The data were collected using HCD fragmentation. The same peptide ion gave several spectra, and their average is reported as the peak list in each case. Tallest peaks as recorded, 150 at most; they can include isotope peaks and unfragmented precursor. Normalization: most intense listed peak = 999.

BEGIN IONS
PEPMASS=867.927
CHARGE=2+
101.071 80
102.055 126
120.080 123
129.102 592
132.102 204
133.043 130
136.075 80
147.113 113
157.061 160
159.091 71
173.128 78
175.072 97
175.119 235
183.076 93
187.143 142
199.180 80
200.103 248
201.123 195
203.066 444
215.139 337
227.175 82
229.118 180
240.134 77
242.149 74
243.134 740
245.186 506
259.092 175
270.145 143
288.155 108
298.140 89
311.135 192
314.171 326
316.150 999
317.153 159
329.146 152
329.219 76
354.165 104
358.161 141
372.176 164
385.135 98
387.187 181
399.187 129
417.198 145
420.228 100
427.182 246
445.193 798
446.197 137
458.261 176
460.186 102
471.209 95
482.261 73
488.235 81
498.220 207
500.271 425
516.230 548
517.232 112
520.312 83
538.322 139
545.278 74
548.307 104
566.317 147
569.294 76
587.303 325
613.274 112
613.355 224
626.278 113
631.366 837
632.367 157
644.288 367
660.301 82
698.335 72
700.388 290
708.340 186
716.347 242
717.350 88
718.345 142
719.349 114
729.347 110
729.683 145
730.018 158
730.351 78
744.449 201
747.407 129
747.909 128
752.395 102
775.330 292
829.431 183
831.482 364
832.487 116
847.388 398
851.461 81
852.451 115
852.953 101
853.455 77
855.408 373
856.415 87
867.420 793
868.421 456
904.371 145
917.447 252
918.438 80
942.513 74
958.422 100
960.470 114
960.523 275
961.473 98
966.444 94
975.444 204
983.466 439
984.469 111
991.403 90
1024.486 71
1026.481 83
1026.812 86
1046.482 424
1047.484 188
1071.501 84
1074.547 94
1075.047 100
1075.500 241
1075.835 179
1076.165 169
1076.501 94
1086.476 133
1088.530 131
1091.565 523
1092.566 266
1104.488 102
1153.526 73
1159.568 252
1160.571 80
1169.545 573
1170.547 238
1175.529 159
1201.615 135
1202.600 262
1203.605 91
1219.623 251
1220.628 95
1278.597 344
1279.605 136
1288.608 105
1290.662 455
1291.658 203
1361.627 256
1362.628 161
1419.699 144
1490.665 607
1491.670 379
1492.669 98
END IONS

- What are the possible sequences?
  * SDLEAQMESLKEELL: 0.99

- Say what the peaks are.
  Imm-Q at 101.071; Imm-E at 102.055; y(1) at 132.102; internal SL-CO at 173.128; a(2) at 175.072; internal AQ at 200.103; internal SL at 201.123; b(2) at 203.066; internal LE-CO at 215.139; y(2)-H2O at 227.175; internal DL at 229.118; internal LE at 243.134; y(2) at 245.186; internal EE at 259.092; a(3) at 288.155; b(3)-H2O at 298.140; internal EAQ-H2O at 311.135; internal LEA at 314.171; b(3) at 316.150; b(3) iso1 at 317.153; internal EAQ at 329.146; internal SLK at 329.219; internal EEL-H2O at 354.165; internal DLE at 358.161; internal EEL at 372.176; internal KEE at 387.187; a(4) at 417.198; b(4)-H2O at 427.182; b(4) at 445.193; b(4) iso1 at 446.197; internal ESLK at 458.261; internal EAQM at 460.186; a(5) at 488.235; b(5)-H2O at 498.220; internal LKEE at 500.271; b(5) at 516.230; b(5) iso1 at 517.232; y(5)-H2O at 613.355; b(6)-H2O at 626.278; y(5) at 631.366; y(5) iso1 at 632.367; b(6) at 644.288; y(6) at 744.449; b(7) at 775.330; y(7) at 831.482; y(7) iso1 at 832.487; b(8) at 904.371; y(8)-H2O at 942.513; y(8) at 960.523; b(9) at 991.403; y(9)-NH3 at 1074.547; a(10) at 1076.501; b(10)-H2O at 1086.476; y(9) at 1091.565; y(9) iso1 at 1092.566; b(10) at 1104.488; y(10)-H2O at 1201.615; y(10)-NH3 at 1202.600; y(10)-NH3 iso1 at 1203.605; y(10) at 1219.623; y(10) iso1 at 1220.628; y(11) at 1290.662; y(11) iso1 at 1291.658; b(12) at 1361.627; b(12) iso1 at 1362.628; y(12) at 1419.699; b(13) at 1490.665; b(13) iso1 at 1491.670; b(13) iso2 at 1492.669

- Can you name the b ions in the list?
  b2, b3, b4, b5, b6, b7, b8, b9, b10, b12 and b13.

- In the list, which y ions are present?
  y1, y2, y5, y6, y7, y8, y9, y10, y11 and y12.